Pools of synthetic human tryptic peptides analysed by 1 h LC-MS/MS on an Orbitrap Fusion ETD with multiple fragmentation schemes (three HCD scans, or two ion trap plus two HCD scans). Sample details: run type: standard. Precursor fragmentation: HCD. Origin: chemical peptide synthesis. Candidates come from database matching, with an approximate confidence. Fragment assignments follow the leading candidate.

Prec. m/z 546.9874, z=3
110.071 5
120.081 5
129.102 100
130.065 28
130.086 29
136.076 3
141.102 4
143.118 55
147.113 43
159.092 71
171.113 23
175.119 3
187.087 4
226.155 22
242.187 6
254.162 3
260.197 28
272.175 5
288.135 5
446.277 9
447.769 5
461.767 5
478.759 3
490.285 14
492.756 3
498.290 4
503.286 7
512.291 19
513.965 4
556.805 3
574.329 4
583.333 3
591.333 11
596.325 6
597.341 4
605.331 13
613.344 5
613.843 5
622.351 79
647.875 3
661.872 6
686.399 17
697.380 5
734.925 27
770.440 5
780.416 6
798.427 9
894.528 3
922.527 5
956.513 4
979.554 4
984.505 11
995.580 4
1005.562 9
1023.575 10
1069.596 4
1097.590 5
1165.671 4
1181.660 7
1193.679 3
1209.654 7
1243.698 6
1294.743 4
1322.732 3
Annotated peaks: y1 = 147.11 | y2 = 260.20 | y3 = 446.28 | y10 = 1243.70 | y10++ = 622.35 | y11++ = 686.40 | y12++ = 734.93 | y12+++ = 490.29 | y13++ = 770.44 | y13+++ = 513.97 | b2 = 171.11 | b11 = 1193.68 | b11++ = 597.34 | y1-H2O = 129.10 | y1-NH3 = 130.09 | y2-H2O = 242.19 | y10-H2O++ = 613.34 | y10-NH3++ = 613.84 | a2 = 143.12 | internal PK = 226.16 | internal PR = 254.16 | internal WT = 288.14 | internal PRLSGW = 697.38 | imm(W) = 159.09
Likeliest peptide: VAPKPRLSGWTWLK
Match probability: 0.99
PTMs: none
Molecular formula: C79H123N21O17
Monoisotopic mass: 1637.9406 Da
Matched intensity: 70%
Observed mass: 1637.940 Da